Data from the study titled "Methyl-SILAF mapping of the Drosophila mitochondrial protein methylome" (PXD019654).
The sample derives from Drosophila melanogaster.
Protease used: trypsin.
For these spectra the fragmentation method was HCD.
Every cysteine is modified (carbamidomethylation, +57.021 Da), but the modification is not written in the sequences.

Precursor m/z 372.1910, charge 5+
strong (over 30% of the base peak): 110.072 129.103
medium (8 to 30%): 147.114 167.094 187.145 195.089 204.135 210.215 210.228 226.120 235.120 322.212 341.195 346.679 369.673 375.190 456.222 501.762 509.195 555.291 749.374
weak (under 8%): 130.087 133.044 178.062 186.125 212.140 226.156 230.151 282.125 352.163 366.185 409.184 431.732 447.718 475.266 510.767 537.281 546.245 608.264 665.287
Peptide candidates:
- TKPHCNVGTIGHVDHGK, 0.99
Calculated mass: 1855.9111 Da | Precursor error: +4.0 ppm | Matched intensity: 85% | Bonds covered: 12 of 16 | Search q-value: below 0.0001 | Measured neutral mass: 1855.919 Da
Peak labels:
147.11	y1
204.14	y2
341.20	y3
456.22	y4
555.29	y5
346.68	y6++
749.37	y7
375.19	y7++
431.73	y8++
510.77	y10++
230.15	b2
369.67	b6++
447.72	b8++
129.10	y1-H2O
130.09	y1-NH3
186.13	y2-H2O
537.28	y5-H2O
366.19	y7-H2O++
501.76	y10-H2O++
212.14	b2-H2O
167.09	internal-GH-CO
195.09	internal-GH
226.16	internal-KP
235.12	internal-PH
352.16	internal-HVD
409.18	internal-GHVD
509.20	internal-PHCN
608.26	internal-PHCNV
665.29	internal-PHCNVG
110.07	Imm-H
133.04	Imm-C(cam)